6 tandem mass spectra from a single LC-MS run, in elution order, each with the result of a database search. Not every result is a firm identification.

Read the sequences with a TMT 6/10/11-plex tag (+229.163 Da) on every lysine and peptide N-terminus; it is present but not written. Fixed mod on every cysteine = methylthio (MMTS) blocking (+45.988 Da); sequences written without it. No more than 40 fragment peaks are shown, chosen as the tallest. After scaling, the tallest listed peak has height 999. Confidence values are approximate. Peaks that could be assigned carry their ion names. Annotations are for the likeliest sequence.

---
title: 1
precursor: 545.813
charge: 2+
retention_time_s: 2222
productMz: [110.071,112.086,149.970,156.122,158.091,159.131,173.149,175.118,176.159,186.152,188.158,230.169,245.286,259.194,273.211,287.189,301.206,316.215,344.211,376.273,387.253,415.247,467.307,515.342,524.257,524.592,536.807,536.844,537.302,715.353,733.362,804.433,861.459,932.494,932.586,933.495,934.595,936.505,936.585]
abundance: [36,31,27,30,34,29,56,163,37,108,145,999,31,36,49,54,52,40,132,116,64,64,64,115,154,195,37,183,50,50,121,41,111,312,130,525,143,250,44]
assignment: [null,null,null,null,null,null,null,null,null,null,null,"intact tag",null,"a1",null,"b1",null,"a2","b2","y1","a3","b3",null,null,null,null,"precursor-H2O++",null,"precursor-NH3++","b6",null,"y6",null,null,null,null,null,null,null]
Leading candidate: GGAGNEK (low, 40%)

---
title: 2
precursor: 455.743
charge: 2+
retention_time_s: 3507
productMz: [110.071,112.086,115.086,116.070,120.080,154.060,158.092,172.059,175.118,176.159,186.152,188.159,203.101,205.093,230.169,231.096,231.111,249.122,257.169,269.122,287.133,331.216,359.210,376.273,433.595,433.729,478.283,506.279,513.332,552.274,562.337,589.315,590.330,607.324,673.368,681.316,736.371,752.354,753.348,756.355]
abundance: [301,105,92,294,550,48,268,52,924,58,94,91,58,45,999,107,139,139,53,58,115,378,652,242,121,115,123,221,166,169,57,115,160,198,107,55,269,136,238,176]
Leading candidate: none found

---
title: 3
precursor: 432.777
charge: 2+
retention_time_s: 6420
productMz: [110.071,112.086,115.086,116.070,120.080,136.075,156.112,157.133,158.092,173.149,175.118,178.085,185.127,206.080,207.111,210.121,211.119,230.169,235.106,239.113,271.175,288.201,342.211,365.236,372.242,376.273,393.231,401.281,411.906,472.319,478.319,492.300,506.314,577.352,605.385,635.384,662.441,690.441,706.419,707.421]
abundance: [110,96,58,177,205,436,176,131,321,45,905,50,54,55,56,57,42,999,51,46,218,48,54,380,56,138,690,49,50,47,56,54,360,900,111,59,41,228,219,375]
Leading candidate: not identified

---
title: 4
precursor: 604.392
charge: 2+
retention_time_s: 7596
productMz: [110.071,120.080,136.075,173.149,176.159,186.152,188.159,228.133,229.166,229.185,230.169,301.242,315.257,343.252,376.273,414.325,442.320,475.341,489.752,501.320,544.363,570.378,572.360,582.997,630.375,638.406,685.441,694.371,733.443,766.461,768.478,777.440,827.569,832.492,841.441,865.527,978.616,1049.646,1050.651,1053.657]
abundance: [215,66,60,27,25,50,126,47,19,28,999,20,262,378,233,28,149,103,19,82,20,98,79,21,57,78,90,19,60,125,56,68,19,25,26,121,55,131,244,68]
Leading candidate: unknown

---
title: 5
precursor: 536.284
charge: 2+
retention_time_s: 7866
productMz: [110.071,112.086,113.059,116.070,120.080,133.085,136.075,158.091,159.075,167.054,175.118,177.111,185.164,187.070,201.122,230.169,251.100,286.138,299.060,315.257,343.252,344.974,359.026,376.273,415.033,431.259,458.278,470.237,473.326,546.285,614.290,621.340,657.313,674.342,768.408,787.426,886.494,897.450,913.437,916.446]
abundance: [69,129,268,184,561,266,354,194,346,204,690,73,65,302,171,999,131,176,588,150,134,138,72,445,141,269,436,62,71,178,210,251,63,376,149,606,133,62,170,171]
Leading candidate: no peptide assigned

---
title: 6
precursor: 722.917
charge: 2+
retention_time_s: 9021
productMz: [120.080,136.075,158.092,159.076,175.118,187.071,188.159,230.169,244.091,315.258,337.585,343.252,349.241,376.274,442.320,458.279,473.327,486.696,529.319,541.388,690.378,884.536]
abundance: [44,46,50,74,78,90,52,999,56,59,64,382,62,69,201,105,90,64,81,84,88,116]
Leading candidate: unassigned

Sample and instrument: Organisms in this study: Mus musculus and Rattus norvegicus. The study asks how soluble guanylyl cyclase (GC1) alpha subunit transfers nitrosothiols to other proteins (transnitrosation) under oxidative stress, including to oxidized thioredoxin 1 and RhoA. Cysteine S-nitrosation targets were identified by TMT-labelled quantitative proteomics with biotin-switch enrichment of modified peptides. Proteins digested with trypsin, TMT 10-plex labelled, pooled, high-pH RP fractionated; biotinylated (formerly S-nitrosated) peptides enriched by avidin affinity; nano-LC C18 on Orbitrap, data-dependent CID MS/MS. Digested with trypsin. Measurements were performed with Q Exactive HF as the instrument.